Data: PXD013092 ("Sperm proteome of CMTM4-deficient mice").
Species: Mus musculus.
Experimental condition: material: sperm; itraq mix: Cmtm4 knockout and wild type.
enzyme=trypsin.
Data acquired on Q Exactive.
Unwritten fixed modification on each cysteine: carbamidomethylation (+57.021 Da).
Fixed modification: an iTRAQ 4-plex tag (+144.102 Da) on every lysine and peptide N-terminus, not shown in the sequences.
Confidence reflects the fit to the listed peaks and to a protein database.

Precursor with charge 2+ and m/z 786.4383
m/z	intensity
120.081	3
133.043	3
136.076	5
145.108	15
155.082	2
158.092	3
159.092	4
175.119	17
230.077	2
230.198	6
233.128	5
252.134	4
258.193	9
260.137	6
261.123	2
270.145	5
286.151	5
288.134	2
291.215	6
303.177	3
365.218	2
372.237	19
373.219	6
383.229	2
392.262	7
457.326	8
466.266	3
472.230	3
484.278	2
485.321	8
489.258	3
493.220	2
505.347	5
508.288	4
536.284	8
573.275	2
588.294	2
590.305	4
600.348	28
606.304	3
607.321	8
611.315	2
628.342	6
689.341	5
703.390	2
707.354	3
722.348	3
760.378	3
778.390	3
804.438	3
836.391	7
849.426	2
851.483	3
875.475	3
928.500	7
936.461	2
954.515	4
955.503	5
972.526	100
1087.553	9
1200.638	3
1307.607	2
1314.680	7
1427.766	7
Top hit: LNIDPATITWQR - firm, 99%
Modified residues: only the fixed ones; Molecular formula: C68[13C]3H114N19[15N]O20; Precursor error: +2.0 ppm; Matched intensity: 68%; Backbone bonds with an ion: 11 of 11; Source protein: Monofunctional C1-tetrahydrofolate synthase, mitochondrial (Mthfd1l, Q3V3R1); Species: Mus musculus; Precursor neutral mass: 1570.862 Da; Order taken from the database: none
Marked peaks:
cleaved tag: 145.11
y1-NH3+: 158.09
Imm-W: 159.09
y1+: 175.12
a1+: 230.20
int(PAT-H2O): 252.13
b1+: 258.19
int(PAT): 270.15
y2-NH3+: 286.15
int(TW): 288.13
y2+: 303.18
b2+: 372.24
int(PATI): 383.23
a3+: 457.33
y3-NH3+: 472.23
int(PATIT): 484.28
b3+: 485.32
y3+: 489.26
y4-NH3+: 573.28
y4+: 590.31
b4+: 600.35
y5+: 703.39
y6+: 804.44
b7-H2O+: 851.48
y7+: 875.48
y8-H2O+: 954.52
y8-NH3+: 955.50
y8+: 972.53
y9+: 1087.55
y10+: 1200.64
y11+: 1314.68